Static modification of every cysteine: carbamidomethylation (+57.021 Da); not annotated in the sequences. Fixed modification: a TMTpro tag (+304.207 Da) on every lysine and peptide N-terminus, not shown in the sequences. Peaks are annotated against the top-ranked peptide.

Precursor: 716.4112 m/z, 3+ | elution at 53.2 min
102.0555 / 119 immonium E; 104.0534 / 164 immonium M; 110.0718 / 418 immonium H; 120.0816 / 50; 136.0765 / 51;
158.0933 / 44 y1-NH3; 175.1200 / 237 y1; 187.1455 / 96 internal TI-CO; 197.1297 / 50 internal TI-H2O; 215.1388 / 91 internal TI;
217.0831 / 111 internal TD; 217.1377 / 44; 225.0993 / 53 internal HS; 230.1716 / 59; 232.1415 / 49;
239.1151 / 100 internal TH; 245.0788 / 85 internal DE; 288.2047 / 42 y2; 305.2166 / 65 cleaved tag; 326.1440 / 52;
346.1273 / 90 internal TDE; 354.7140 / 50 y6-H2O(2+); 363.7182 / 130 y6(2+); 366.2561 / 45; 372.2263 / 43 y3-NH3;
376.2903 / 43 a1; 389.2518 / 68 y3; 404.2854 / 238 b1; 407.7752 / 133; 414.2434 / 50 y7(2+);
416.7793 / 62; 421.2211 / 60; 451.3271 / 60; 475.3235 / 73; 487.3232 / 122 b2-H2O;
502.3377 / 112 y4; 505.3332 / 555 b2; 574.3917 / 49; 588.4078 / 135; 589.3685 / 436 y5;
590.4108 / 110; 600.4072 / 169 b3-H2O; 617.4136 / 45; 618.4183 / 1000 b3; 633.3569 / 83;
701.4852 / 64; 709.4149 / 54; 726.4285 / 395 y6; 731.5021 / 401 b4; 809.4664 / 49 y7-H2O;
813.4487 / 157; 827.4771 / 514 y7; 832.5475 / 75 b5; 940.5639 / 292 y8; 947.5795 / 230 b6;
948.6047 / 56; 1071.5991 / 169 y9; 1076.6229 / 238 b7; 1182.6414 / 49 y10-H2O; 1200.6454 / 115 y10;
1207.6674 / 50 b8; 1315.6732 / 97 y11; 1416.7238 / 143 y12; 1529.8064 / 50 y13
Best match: VTIITDEMLTHSITLR (99%)
Modifications: only the fixed ones | Elemental formula: C88[13C]7H164N22[15N]2O29S | Monoisotopic mass: 2146.1992 Da | Bond coverage: 15 of 15 | From protein: Cadherin EGF LAG seven-pass G-type receptor 2 (Celsr2, Q9R0M0) | Residues the ladder does not order: none

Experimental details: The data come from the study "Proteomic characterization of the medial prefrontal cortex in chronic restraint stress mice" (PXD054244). Organism of origin: Mus musculus. Sample conditions: material: medial prefrontal cortex. Digestion: trypsin. Spectrometer: Orbitrap Fusion Lumos.